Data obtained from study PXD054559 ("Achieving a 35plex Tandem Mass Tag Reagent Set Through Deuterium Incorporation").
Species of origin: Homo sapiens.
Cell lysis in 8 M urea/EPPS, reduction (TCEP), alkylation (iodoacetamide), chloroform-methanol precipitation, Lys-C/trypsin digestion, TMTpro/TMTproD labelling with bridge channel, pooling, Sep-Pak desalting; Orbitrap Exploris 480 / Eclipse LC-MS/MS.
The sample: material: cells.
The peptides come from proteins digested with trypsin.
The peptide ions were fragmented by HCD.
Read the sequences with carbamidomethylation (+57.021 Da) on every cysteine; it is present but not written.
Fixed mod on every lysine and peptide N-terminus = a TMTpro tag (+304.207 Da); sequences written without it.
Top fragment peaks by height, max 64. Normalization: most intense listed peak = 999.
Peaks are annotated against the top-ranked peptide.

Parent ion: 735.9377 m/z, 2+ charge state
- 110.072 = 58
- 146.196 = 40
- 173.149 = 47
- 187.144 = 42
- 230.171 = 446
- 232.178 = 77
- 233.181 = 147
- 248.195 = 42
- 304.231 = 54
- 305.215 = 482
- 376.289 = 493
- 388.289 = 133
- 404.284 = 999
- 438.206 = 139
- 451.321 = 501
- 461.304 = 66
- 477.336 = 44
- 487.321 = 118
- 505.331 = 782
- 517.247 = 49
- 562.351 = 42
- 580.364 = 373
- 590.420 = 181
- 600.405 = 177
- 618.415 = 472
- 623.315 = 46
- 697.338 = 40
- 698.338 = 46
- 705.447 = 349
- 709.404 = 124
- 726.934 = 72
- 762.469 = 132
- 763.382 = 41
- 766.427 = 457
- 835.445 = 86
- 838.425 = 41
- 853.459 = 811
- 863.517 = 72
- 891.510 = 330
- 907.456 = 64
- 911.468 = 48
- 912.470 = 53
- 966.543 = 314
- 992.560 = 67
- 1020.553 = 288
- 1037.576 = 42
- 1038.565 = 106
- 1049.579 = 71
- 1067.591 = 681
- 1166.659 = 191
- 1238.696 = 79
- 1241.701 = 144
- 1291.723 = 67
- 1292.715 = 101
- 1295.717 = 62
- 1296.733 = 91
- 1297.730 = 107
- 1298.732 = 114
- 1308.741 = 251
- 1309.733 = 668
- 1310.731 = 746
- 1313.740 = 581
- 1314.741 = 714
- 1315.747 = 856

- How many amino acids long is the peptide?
  Length: 8 residues.

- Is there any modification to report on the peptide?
  No, nothing to report.

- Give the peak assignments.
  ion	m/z
y1	451.321
y2	580.364
y3	709.404
y4	766.427
y5	853.459
y6	966.543
y7	1067.591
b1	404.284
b2	505.331
b3	618.415
b4	705.447
b5	762.469
b6	891.510
b7	1020.553
y2-H2O	562.351
y5-H2O	835.445
y7-H2O	1049.579
b2-H2O	487.321
b3-H2O	600.405
a1	376.289
a2	477.336
a3	590.420
a6	863.517
a7	992.560
p-H2O++	726.934
whole tag	305.215

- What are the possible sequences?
  VTISGEEK, confident, 99%